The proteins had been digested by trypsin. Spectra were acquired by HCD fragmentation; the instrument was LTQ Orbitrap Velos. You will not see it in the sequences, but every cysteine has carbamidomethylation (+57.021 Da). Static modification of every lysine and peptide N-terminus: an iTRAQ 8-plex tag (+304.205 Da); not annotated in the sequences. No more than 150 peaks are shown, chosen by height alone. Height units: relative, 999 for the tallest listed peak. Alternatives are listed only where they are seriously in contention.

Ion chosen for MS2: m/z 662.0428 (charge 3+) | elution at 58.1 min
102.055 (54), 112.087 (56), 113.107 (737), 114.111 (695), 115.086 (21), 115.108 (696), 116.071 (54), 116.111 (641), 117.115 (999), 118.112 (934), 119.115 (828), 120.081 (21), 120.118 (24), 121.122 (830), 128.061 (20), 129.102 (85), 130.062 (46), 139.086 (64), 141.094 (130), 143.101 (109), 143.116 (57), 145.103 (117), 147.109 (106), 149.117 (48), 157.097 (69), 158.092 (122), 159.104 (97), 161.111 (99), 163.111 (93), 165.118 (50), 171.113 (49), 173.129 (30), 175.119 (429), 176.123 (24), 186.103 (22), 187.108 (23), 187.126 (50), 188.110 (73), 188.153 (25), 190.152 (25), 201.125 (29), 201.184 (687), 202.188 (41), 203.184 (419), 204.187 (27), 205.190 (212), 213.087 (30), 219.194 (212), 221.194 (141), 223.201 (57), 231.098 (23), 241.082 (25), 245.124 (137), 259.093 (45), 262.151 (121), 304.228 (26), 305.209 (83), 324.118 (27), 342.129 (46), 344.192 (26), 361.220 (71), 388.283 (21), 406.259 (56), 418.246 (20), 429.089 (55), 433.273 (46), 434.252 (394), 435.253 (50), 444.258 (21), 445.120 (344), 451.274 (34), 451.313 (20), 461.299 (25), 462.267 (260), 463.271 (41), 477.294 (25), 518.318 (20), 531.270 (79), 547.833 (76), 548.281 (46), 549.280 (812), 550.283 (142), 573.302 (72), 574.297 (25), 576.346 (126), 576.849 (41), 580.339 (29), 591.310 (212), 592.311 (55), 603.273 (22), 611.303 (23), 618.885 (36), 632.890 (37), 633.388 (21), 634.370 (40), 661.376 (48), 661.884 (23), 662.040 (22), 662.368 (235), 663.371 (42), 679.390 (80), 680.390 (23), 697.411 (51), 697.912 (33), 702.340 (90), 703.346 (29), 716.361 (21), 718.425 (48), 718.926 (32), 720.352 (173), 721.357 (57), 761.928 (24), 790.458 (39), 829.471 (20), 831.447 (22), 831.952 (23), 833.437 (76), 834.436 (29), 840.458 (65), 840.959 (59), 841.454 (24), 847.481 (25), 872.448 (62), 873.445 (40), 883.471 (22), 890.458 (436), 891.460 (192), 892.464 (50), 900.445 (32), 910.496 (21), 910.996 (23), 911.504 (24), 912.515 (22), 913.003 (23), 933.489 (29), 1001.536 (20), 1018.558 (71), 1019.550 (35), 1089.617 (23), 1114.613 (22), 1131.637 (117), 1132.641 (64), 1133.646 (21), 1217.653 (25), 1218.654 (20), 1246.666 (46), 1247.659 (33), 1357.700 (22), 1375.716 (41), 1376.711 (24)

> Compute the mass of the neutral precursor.
That works out to 1983.107 Da: (m/z − 1.00728) × 3.

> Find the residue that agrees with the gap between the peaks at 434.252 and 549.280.
The gap equals 115.028 and corresponds to aspartate (D), which has a residue mass of 115.027.

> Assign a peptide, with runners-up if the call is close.
EDLKGLEETVSR
How sure: 0.99
Not ruled out: none

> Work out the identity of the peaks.
175.119  y1
262.151  y2
361.220  y3
462.267  y4
591.310  y5
720.352  y6
833.437  y7
890.458  y8
718.425  y10++
434.252  b1
549.280  b2
547.833  b4++
576.346  b5++
632.890  b6++
697.411  b7++
761.928  b8++
158.092  y1-NH3
245.124  y2-NH3
344.192  y3-NH3
444.258  y4-H2O
573.302  y5-H2O
702.340  y6-H2O
872.448  y8-H2O
531.270  b2-H2O
406.259  a1
634.370  a3
662.040  parent+++
143.116  internal GL-CO
171.113  internal GL
173.129  internal TV-CO
187.108  internal VS
201.125  internal TV
213.087  internal ET-H2O
231.098  internal ET
241.082  internal EE-H2O
259.093  internal EE
102.055  Imm-E
112.087  Imm-R-NH3
305.209  whole tag
113.107  reporter
114.111  reporter
115.108  reporter
116.111  reporter
117.115  reporter
118.112  reporter
119.115  reporter
120.118  reporter
121.122  reporter
176.123  y1 13C
435.253  b1 13C
463.271  y4 13C
550.283  b2 13C
574.297  y5-H2O 13C
576.849  b5++ 13C
592.311  y5 13C
633.388  b6++ 13C
697.912  b7++ 13C
703.346  y6-H2O 13C
718.926  y10++ 13C
721.357  y6 13C
834.436  y7 13C
873.445  y8-H2O 13C
891.460  y8 13C
892.464  y8 13C2